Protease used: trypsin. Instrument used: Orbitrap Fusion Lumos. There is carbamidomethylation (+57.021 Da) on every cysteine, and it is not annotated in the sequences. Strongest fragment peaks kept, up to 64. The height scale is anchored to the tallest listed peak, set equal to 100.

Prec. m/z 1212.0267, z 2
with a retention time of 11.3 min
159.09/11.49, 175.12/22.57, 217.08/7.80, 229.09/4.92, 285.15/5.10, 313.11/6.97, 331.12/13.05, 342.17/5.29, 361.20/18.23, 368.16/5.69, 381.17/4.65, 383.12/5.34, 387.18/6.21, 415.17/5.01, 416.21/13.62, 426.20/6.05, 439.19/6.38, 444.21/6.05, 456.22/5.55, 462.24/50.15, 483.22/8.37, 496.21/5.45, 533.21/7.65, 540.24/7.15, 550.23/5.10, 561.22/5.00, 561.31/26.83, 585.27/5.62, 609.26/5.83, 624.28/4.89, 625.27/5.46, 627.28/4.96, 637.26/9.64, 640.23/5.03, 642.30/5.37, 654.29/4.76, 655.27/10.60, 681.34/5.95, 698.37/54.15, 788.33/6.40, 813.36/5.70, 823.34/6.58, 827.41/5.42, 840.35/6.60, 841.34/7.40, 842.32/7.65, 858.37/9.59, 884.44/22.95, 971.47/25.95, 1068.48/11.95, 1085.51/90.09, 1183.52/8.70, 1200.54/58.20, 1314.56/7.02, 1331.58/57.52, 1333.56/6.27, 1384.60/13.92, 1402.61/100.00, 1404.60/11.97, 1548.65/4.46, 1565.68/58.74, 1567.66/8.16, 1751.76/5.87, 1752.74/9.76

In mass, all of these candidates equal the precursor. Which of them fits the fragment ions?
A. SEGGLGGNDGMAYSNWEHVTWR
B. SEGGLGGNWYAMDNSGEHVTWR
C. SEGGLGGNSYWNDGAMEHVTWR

Pick B, SEGGLGGNWYAMDNSGEHVTWR. Matched b and y ions by option: 10 for A, 18 for B and 10 for C.

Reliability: 99%
Peak assignments:
- y12, 1402.61
- y9, 1085.51
- y13, 1565.68
- y10, 1200.54
- y11, 1331.58
- y5, 698.37
- y3, 462.24
- y4, 561.31
- y8, 971.47
- y7, 884.44
- y1, 175.12
- y2, 361.20
- y12-18, 1384.60
- a5, 416.21
- b4, 331.12
- y9-17, 1068.48
- imm(W), 159.09
- b8-17, 655.27
- b9, 858.37
- y10-17, 1183.52
- b2, 217.08
- b9-17, 841.34
- b7-18, 540.24
- y11-17, 1314.56
- b4-18, 313.11
- b5-18, 426.20
- b5, 444.21
- y5-17, 681.34
- y14, 1751.76
- y6, 827.41
- internal-LGGN, 342.17
- internal-GGNW, 415.17
- internal-GGN, 229.09
- b8-18, 654.29
- y13-17, 1548.65